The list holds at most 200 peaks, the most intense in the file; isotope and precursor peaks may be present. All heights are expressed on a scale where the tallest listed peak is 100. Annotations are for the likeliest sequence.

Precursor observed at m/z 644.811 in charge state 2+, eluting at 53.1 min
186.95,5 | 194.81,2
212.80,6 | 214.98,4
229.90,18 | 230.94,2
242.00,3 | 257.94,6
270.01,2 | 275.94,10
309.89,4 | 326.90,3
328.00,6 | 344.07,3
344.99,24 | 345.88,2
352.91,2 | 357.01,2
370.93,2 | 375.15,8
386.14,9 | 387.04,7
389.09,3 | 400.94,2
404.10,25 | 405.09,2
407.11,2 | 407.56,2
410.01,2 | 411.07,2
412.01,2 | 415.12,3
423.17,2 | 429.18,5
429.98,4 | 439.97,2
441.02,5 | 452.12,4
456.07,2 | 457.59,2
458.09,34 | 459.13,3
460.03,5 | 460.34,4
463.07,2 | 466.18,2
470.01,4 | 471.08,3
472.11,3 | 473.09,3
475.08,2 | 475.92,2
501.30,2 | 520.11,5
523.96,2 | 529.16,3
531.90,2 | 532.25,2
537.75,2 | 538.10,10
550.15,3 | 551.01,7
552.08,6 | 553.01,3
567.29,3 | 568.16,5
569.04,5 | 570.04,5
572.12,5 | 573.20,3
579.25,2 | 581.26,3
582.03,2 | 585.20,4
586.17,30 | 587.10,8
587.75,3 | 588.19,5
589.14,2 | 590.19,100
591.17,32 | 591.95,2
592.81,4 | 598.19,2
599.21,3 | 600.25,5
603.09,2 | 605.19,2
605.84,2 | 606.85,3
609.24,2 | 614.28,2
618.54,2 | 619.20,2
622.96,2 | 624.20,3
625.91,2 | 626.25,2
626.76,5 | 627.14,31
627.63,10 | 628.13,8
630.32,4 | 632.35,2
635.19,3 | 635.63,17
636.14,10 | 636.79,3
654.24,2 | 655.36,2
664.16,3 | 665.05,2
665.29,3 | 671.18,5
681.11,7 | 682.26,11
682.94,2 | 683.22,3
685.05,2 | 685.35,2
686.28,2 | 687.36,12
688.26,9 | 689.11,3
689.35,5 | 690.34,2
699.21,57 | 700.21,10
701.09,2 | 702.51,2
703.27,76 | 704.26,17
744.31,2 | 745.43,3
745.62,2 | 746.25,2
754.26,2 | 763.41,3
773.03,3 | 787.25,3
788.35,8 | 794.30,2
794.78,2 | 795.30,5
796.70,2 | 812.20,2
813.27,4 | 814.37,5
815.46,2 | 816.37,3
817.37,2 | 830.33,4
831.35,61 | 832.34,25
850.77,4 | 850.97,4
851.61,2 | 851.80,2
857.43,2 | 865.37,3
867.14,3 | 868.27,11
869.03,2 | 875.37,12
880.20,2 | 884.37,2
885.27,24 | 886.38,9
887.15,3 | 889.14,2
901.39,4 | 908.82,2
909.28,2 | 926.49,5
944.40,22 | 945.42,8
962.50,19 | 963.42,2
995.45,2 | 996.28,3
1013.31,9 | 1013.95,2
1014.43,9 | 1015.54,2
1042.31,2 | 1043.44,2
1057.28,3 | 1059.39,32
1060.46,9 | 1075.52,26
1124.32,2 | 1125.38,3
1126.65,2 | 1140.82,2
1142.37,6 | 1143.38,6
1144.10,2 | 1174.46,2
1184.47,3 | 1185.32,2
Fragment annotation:
* 275.94 = y2 +EK
* 404.10 = y3 +Q
* 590.19 = y4 +W
* 703.27 = y5 +I
* 831.35 = y6 +Q
* 944.40 = y7 +L
* 1059.39 = y8 +D
* 229.90 = b2 +ND
* 344.99 = b3 +D
* 458.09 = b4 +L
* 586.17 = b5 +Q
* 699.21 = b6 +I
* 885.27 = b7 +W
* 1013.31 = b8 +Q
* 1142.37 = b9 +E
* 386.14 = y3-H2O
* 328.00 = b3-NH3
* 441.02 = b4-NH3
* 568.16 = b5-H2O
* 682.26 = b6-NH3
* 868.27 = b7-NH3
* 1125.38 = b9-NH3
* 635.63 = precursor-H2O(2+)
* 405.09 = y3 isotope
* 459.13 = b4 isotope
* 587.10 = b5 isotope
* 591.17 = y4 isotope
* 700.21 = b6 isotope
* 704.26 = y5 isotope
* 832.34 = y6 isotope
* 886.38 = b7 isotope
* 945.42 = y7 isotope
* 1060.46 = y8 isotope
Putative peptide: NDDLQIWQEK
Assignment confidence: 0.99
Alternatives: none
Modified residues: none
Formula: C56H85N15O20
Backbone bonds with an ion: 8 of 9
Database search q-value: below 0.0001
Precursor neutral mass: 1287.607 Da

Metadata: Sampled organism(s): Rhizobium cf. leguminosarum. Sample conditions: material: whole cell lysate; treatment: sulfoquinovose. Proteins were subjected to digestion with trypsin. Recorded with CID fragmentation (instrument: LTQ Orbitrap Elite). Low-resolution MS/MS; allow 0.5 m/z on fragment masses.